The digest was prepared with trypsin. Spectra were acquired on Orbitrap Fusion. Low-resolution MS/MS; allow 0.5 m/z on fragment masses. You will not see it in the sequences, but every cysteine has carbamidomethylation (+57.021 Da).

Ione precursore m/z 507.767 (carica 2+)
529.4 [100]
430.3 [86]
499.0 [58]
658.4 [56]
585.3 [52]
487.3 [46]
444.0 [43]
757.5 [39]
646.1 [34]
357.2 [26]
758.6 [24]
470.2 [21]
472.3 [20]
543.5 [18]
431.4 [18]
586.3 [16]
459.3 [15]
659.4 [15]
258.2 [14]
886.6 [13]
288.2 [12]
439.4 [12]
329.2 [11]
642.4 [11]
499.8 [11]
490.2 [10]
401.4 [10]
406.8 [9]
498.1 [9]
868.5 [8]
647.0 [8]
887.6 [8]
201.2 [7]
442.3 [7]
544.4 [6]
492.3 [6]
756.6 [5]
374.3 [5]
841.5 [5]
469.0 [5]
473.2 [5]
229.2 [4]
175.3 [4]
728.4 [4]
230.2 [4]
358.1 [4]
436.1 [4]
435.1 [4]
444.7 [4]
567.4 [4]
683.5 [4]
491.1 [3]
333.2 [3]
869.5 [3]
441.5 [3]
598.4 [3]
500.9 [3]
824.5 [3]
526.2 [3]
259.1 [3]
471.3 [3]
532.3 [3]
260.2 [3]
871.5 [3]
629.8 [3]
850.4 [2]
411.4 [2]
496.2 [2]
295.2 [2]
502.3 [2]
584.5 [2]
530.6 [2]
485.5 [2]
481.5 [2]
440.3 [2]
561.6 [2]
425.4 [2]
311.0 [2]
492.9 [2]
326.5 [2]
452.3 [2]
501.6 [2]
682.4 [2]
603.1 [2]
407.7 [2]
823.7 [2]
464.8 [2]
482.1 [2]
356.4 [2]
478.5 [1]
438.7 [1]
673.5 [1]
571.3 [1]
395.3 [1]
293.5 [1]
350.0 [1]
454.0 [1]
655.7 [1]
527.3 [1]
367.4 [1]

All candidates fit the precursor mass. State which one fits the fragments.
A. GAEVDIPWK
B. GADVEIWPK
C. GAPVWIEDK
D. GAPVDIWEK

Pick A, GAEVDIPWK. Count the b and y ions that match: 14 for A, 7 for B, 4 for C and 6 for D.

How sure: 0.99
Fragment matches: 333.2 -> y2 | 430.3 -> y3 | 543.5 -> y4 | 658.4 -> y5 | 757.5 -> y6 | 886.6 -> y7 | 444.0 -> y7++ | 258.2 -> b3 | 357.2 -> b4 | 472.3 -> b5 | 585.3 -> b6 | 868.5 -> b8 | 567.4 -> b6-H2O | 329.2 -> a4 | 499.0 -> precursor-H2O++ | 358.1 -> b4 M+1 | 431.4 -> y3 M+1 | 473.2 -> b5 M+1 | 544.4 -> y4 M+1 | 586.3 -> b6 M+1 | 659.4 -> y5 M+1 | 758.6 -> y6 M+1 | 887.6 -> y7 M+1